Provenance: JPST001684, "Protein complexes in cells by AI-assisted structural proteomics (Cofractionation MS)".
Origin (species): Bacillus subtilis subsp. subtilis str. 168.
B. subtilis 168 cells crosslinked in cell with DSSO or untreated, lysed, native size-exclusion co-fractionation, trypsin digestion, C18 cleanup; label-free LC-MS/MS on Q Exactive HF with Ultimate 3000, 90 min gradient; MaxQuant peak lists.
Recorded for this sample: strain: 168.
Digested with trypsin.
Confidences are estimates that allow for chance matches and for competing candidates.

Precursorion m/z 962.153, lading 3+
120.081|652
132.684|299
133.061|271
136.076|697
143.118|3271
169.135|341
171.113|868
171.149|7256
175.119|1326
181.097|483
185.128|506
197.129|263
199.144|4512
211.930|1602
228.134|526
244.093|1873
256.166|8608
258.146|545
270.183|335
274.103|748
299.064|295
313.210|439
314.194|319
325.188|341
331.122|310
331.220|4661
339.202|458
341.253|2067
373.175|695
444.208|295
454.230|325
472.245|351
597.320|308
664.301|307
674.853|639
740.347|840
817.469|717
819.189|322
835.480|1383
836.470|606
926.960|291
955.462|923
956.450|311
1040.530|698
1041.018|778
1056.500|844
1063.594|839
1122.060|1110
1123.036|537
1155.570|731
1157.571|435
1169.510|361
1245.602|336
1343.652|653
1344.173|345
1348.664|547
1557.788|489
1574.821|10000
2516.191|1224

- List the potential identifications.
  VVGISDAYGGLYDPEGLDIDYLLDRR
Certainty: very high

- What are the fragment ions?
  y13 (1574.821), b3 (256.166), a2 (171.149), y2 (331.220), b2 (199.144), int(GI-28) (143.118), y6 (835.480), y1 (175.119), y22 (2516.191), y19^2+ (1122.060), int(GI) (171.113), y8 (1063.594), int(SDA) (274.103), y6-18 (817.469), y18^2+ (1040.530), Y immonium (136.076), int(GISD) (373.175), y24^2+ (1343.652), int(GIS) (258.146), int(GGL) (228.134), y13-17 (1557.788), y2-18 (313.210), y20^2+ (1157.571), int(VGI) (270.183), y2-17 (314.194), y15^2+ (926.960)

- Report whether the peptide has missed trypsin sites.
  Total missed: 1 (after R25).

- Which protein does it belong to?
  Cryptic catabolic NAD-specific glutamate dehydrogenase GudB (gudB, P50735), residues 250 to 275.